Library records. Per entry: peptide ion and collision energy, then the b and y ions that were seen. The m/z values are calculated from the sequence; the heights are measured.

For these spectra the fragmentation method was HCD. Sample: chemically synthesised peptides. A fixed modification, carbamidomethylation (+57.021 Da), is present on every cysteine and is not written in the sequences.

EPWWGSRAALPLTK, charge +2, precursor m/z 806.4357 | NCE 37
1465.759 | 4% [b13]
1385.769 | 15% [y12]
1364.711 | 12% [b12]
1251.627 | 2% [b11]
1199.690 | 33% [y11]
1154.574 | 43% [b10]
1041.490 | 19% [b9]
970.453 | 4% [b8]
956.589 | 3% [y9]
899.416 | 4% [b7]
869.557 | 2% [y8]
741.914 | 9% [y13^2]
733.383 | 1% [b13^2]
713.456 | 1% [y7]
693.388 | 5% [y12^2]
642.419 | 2% [y6]
626.317 | 2% [b11^2]
600.348 | 2% [y11^2]
599.261 | 2% [b4]
577.791 | 3% [b10^2]
571.381 | 5% [y5]
521.249 | 2% [b9^2]
485.730 | 1% [b8^2]
458.297 | 64% [y4]
413.182 | 7% [b3]
361.245 | 10% [y3]
248.160 | 100% [y2]
227.103 | 9% [b2]
147.113 | 39% [y1]

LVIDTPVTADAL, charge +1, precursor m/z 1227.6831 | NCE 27
1096.589 | 12% [b11]
1025.551 | 11% [b10]
1015.531 | 3% [y10]
910.524 | 12% [b9]
902.447 | 2% [y9]
839.487 | 11% [b8]
787.420 | 13% [y8]
738.440 | 25% [b7]
686.372 | 100% [y7]
639.371 | 11% [b6]
589.319 | 1% [y6]
542.318 | 38% [b5]
490.251 | 11% [y5]
441.271 | 7% [b4]
389.203 | 1% [y4]
326.244 | 4% [b3]
318.166 | 1% [y3]
213.160 | 8% [b2]
203.139 | 1% [y2]

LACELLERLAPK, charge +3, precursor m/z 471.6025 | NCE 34
1068.641 | 13% [y9]
985.514 | 34% [b8]
939.599 | 22% [y8]
826.515 | 30% [y7]
713.430 | 16% [y6]
650.358 | 59% [y11^2]
614.840 | 77% [y10^2]
585.321 | 3% [b10^2]
584.388 | 8% [y5]
534.824 | 19% [y9^2]
493.260 | 10% [b8^2]
474.202 | 5% [b4]
470.303 | 16% [y8^2]
413.761 | 7% [y7^2]
357.219 | 3% [y6^2]
345.159 | 5% [b3]
315.203 | 8% [y3]
244.166 | 100% [y2]
185.128 | 40% [b2]
147.113 | 22% [y1]

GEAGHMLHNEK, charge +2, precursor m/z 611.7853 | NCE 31
1076.458 | 23% [b10]
1036.499 | 22% [y9]
965.462 | 27% [y8]
947.415 | 20% [b9]
833.372 | 26% [b8]
771.382 | 69% [y6]
696.313 | 27% [b7]
640.341 | 36% [y5]
583.229 | 38% [b6]
538.733 | 45% [b10^2]
527.257 | 46% [y4]
518.753 | 100% [y9^2]
483.235 | 54% [y8^2]
474.211 | 29% [b9^2]
454.724 | 61% [y7^2]
452.189 | 46% [b5]
417.190 | 27% [b8^2]
390.198 | 55% [y3]
276.155 | 21% [y2]
187.071 | 51% [b2]
147.113 | 36% [y1]

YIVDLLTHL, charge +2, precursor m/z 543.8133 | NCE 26
923.556 | 6% [y8]
818.466 | 1% [b7]
810.472 | 100% [y7]
717.418 | 1% [b6]
711.404 | 27% [y6]
604.334 | 1% [b5]
596.377 | 9% [y5]
491.250 | 3% [b4]
483.293 | 8% [y4]
478.266 | 1% [b8^2]
462.282 | 1% [y8^2]
405.740 | 2% [y7^2]
376.223 | 3% [b3]
370.208 | 9% [y3]
277.155 | 41% [b2]
269.161 | 11% [y2]
132.102 | 1% [y1]

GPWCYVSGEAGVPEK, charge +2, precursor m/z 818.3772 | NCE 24
1489.642 | 1% [b14]
1481.673 | 6% [y13]
1295.594 | 23% [y12]
1263.546 | 39% [b12]
1164.478 | 5% [b11]
1135.563 | 27% [y11]
1107.456 | 4% [b10]
1036.419 | 4% [b9]
972.500 | 29% [y10]
873.431 | 41% [y9]
850.355 | 7% [b7]
789.867 | 3% [y14^2]
786.399 | 17% [y8]
763.323 | 17% [b6]
741.340 | 4% [y13^2]
729.378 | 3% [y7]
664.255 | 13% [b5]
648.300 | 1% [y12^2]
600.335 | 10% [y6]
529.298 | 7% [y5]
501.191 | 13% [b4]
472.277 | 5% [y4]
373.208 | 100% [y3]
341.161 | 13% [b3]
276.155 | 1% [y2]
155.081 | 9% [b2]
147.113 | 6% [y1]

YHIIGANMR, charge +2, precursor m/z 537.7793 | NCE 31
774.429 | 100% [y7]
661.345 | 83% [y6]
548.261 | 31% [y5]
456.248 | 18% [y8^2]
414.214 | 35% [b3]
301.130 | 94% [b2]
175.119 | 23% [y1]

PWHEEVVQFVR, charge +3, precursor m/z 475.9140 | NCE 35
778.352 | 39% [b6]
747.451 | 11% [y6]
679.283 | 58% [b5]
648.383 | 48% [y5]
549.314 | 97% [y4]
421.256 | 69% [y3]
421.198 | 26% [b3]
389.680 | 24% [b6^2]
340.145 | 66% [b5^2]
275.624 | 11% [b4^2]
274.187 | 19% [y2]
175.119 | 100% [y1]

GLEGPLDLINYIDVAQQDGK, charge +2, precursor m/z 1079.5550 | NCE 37
1363.685 | 24% [y12]
1250.601 | 44% [y11]
1136.558 | 29% [y10]
973.495 | 35% [y9]
860.411 | 45% [y8]
745.384 | 28% [y7]
646.315 | 100% [y6]
575.278 | 27% [y5]
447.220 | 45% [y4]
319.161 | 44% [y3]
204.134 | 44% [y2]
171.113 | 41% [b2]

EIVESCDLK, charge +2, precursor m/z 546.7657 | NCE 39
850.398 | 57% [y7]
751.329 | 77% [y6]
622.286 | 100% [y5]
535.254 | 30% [y4]
375.224 | 34% [y3]
260.197 | 84% [y2]
243.134 | 38% [b2]
147.113 | 39% [y1]

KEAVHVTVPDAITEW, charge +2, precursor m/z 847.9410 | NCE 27
1490.785 | 2% [b14]
1361.742 | 8% [b13]
1267.632 | 3% [y11]
1260.695 | 35% [b12]
1147.611 | 24% [b11]
1076.573 | 10% [b10]
1031.504 | 3% [y9]
961.547 | 2% [b9]
930.457 | 4% [y8]
864.494 | 100% [b8]
831.388 | 49% [y7]
765.425 | 18% [b7]
745.896 | 37% [b14^2]
681.375 | 38% [b13^2]
664.378 | 36% [b6]
630.851 | 41% [b12^2]
619.309 | 2% [y5]
574.309 | 64% [b11^2]
565.309 | 26% [b5]
548.271 | 5% [y4]
538.790 | 12% [b10^2]
435.187 | 27% [y3]
432.751 | 2% [b8^2]
428.250 | 11% [b4]
334.140 | 16% [y2]
329.182 | 2% [b3]
258.145 | 3% [b2]
205.097 | 45% [y1]

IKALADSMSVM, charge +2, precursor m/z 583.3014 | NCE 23
1052.511 | 3% [y10]
1016.544 | 58% [b10]
924.417 | 3% [y9]
917.476 | 52% [b9]
853.379 | 1% [y8]
830.444 | 16% [b8]
740.295 | 4% [y7]
699.404 | 5% [b7]
669.258 | 2% [y6]
612.372 | 11% [b6]
554.231 | 4% [y5]
508.776 | 11% [b10^2]
497.345 | 11% [b5]
467.199 | 2% [y4]
459.242 | 13% [b9^2]
426.307 | 8% [b4]
415.726 | 2% [b8^2]
350.205 | 1% [b7^2]
336.159 | 8% [y3]
313.223 | 4% [b3]
249.127 | 35% [y2]
242.186 | 9% [b2]
150.058 | 100% [y1]

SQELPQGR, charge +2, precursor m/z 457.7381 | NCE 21
699.378 | 76% [y6]
683.336 | 1% [b6]
570.336 | 26% [y5]
457.252 | 100% [y4]
414.222 | 4% [y7^2]
360.199 | 2% [y3]
350.193 | 1% [y6^2]
345.140 | 35% [b3]
232.140 | 3% [y2]
229.130 | 1% [y4^2]
216.098 | 52% [b2]

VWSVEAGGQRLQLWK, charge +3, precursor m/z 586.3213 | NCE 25
1085.621 | 1% [y9]
829.444 | 16% [y14^2]
736.404 | 100% [y13^2]
692.888 | 10% [y12^2]
643.354 | 11% [y11^2]
578.833 | 3% [y10^2]
543.314 | 2% [y9^2]
446.276 | 1% [y3]
373.187 | 2% [b3]
333.192 | 1% [y2]
286.155 | 16% [b2]
147.113 | 1% [y1]